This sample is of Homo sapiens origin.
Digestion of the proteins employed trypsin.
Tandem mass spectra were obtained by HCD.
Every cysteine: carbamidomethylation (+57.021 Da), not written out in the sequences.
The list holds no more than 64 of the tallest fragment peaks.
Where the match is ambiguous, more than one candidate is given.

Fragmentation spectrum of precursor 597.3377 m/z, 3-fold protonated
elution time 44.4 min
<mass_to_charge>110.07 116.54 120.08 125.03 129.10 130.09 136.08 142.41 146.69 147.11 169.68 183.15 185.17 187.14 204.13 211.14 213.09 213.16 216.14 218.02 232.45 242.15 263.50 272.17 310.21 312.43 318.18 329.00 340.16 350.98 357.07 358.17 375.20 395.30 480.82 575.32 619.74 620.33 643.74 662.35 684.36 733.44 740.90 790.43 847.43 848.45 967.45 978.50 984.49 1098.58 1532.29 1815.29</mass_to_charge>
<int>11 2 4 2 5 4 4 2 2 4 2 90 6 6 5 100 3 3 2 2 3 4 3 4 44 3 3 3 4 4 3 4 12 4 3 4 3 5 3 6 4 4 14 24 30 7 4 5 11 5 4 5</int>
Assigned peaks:
211.14 → b2
183.15 → a2
310.21 → b3
847.43 → y9
790.43 → y16^2
740.90 → y15^2
375.20 → y4
984.49 → y10
110.07 → Imm-H
185.17 → internal LV-CO
662.35 → y7
204.13 → y2
129.10 → y1-H2O
620.33 → y13^2
147.11 → y1
130.09 → y1-NH3
575.32 → y6
358.17 → y4-NH3
684.36 → y14^2
242.15 → internal LQ
967.45 → y10-NH3
318.18 → y3
213.16 → internal LV
Shortlist:
* PLVLQAALHGQSSIGNGK - 0.99
Modified residues: none
Calculated mass: 1788.9846 Da
Precursor mass error: +3.7 ppm
Precursor neutral mass: 1788.991 Da